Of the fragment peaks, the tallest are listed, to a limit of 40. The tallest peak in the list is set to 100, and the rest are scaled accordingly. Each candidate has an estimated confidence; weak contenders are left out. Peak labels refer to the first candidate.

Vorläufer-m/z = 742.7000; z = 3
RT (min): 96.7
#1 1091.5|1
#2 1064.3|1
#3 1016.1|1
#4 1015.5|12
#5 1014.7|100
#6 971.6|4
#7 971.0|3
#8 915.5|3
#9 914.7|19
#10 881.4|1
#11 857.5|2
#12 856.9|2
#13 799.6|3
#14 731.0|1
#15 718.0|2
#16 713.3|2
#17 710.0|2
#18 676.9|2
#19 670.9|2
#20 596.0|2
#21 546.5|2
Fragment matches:
m/z 799.6: y14²⁺
m/z 856.9: y15²⁺
m/z 914.7: y16²⁺
m/z 971.0: y17²⁺
m/z 1014.7: y18²⁺
m/z 676.9: y18³⁺
Best candidate: VVSIDDYEDVPAYDEGALKK, probability 90%
Elemental formula: C99H152N22O36 | Calculated monoisotopic mass: 2225.0740 Da | Mass error: +1.9 ppm | Matched intensity: 77% | Bond coverage: 5 of 19 | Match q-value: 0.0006 | Protein: Cysteine proteinase rd21a (KIW84_060362, A0A9D4VZG5) | Protein positions: 243-262

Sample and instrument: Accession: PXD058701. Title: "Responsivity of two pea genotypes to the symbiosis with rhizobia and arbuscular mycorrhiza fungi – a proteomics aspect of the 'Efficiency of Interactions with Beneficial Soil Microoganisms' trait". Sample organism: Lathyrus oleraceus. Protease: trypsin. Instrument and fragmentation method: LTQ Orbitrap, CID. Fragment m/z values are accurate only to about 0.5.